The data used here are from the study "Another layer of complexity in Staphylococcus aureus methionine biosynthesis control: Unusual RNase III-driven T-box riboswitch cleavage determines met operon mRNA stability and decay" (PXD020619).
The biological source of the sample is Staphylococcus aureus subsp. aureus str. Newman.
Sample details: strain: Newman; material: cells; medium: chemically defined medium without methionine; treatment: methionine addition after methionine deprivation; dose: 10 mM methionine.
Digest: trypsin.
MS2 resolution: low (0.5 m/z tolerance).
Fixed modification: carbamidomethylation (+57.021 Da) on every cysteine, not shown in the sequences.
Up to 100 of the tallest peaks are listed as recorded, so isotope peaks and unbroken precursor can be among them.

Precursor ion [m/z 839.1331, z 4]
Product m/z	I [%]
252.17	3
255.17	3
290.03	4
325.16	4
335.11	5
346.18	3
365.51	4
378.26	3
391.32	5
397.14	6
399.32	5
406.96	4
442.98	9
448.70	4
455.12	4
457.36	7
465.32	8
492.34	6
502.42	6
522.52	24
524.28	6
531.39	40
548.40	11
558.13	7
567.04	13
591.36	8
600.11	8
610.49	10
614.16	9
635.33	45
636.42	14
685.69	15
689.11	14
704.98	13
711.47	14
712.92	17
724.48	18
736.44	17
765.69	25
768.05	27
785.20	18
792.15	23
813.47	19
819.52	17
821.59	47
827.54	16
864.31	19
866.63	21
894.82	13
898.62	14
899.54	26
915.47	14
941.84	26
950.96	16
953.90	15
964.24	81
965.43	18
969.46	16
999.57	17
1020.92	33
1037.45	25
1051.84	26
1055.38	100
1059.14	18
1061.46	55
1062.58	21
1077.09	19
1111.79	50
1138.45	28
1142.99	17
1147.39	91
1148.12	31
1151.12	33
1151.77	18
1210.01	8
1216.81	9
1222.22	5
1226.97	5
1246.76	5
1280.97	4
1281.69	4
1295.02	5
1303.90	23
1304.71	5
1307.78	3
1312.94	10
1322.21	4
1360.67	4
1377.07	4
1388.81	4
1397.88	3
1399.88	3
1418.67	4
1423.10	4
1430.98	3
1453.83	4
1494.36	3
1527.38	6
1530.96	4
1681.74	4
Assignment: LDEKGEPTLELNDDGGYFDLAPTDLGENCR (0.90)
Formula: C142H217N37O55S
Peak annotations:
ion	m/z
y2 +CR	335.11
y5 +GEN	635.33
y8 +TDL	964.24
y9 +P	1061.46
y9²⁺	531.39
y10²⁺ +A	567.04
y12 +DL	1360.67
y15²⁺ +GYF	864.31
b9²⁺	492.34
b19²⁺	1055.38
b20²⁺ +L	1111.79
b21²⁺ +A	1147.39
b24²⁺ +PTD	1303.90
b26²⁺ +LG	1388.81
y5+i	636.42
y8+i	965.43
y9+i	1062.58